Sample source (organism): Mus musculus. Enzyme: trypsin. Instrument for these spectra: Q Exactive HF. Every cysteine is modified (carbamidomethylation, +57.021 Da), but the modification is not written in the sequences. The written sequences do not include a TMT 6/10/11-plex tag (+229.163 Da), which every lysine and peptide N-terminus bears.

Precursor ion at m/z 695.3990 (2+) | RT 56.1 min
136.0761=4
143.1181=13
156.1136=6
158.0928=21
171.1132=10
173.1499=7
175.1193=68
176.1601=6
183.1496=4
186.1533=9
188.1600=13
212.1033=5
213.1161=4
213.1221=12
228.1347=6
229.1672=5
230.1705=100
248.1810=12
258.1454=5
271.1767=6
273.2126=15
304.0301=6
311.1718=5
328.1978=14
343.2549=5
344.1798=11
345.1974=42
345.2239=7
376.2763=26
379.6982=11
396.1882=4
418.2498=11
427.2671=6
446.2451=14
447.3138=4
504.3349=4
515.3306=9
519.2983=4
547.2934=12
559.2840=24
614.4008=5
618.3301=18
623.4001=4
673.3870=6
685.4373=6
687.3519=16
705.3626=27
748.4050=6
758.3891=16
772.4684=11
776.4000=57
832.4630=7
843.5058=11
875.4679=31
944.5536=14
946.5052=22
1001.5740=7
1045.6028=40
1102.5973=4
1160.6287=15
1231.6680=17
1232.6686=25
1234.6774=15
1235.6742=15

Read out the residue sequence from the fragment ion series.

The neutral mass calculated from the precursor m/z 695.3990 and charge 2+ is 1388.783 Da.

Beginning at water plus a proton (19.018), read the y ions from the C-terminus:
y1 175.1193: +156.1015 = R
y3 345.2239: +170.1046 = possibly A + V, or G + L/I (order not shown)
y5 515.3306: +170.1067 = possibly A + V, or G + L/I (order not shown)
y6 614.4008: +99.0702 = V
y7 685.4373: +71.0365 = A
y8 772.4684: +87.0311 = S
y9 843.5058: +71.0374 = A
y10 944.5536: +101.0478 = T
y11 1045.6028: +101.0492 = T
MH+ exceeds the last y ion by 344.19, corresponding to D with the terminal +229.16

b ladder (N-terminus first), start = proton (1.007):
b1 345.1974: +344.1901 = D with the terminal +229.16
b2 446.2451: +101.0477 = T
b3 547.2934: +101.0483 = T
b4 618.3301: +71.0367 = A
b5 705.3626: +87.0325 = S
b6 776.4000: +71.0374 = A
b7 875.4679: +99.0679 = V
b8 946.5052: +71.0373 = A
b(n) 1102.5973: +156.0921 = possibly R, or G + V (order not shown)
From the end of the b ladder to the whole peptide (MH+, less water): 269.18 = possibly L/I + R (order not shown)

Across the two ladders, b 946.5052 to the complement of y 345.2239: 99.07 = V
Across the two ladders, b 1102.5973 to the complement of y 345.2239: 57.02 = G
Across the two ladders, b 1102.5973 to the complement of y 175.1193: 113.08 = L/I

The assignment is DTTASAVAVGLR, and calculation gives its mass as 1388.783 Da. The mass differences alone cannot distinguish L from I.

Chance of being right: 0.99
Ions assigned: internal-AV-CO = 143.1181 | y1-NH3 = 158.0928 | internal-AV = 171.1132 | y1 = 175.1193 | internal-AVG = 228.1347 | intact tag = 230.1705 | internal-SAV = 258.1454 | y2-NH3 = 271.1767 | y3-NH3 = 328.1978 | b1 = 345.1974 | y3 = 345.2239 | a2 = 418.2498 | y4-NH3 = 427.2671 | b2 = 446.2451 | y5 = 515.3306 | a3 = 519.2983 | b3 = 547.2934 | y6 = 614.4008 | b4 = 618.3301 | y7 = 685.4373 | b5-H2O = 687.3519 | b5 = 705.3626 | a6 = 748.4050 | b6-H2O = 758.3891 | y8 = 772.4684 | b6 = 776.4000 | y9 = 843.5058 | b7 = 875.4679 | y10 = 944.5536 | b8 = 946.5052 | y11 = 1045.6028 | b10 = 1102.5973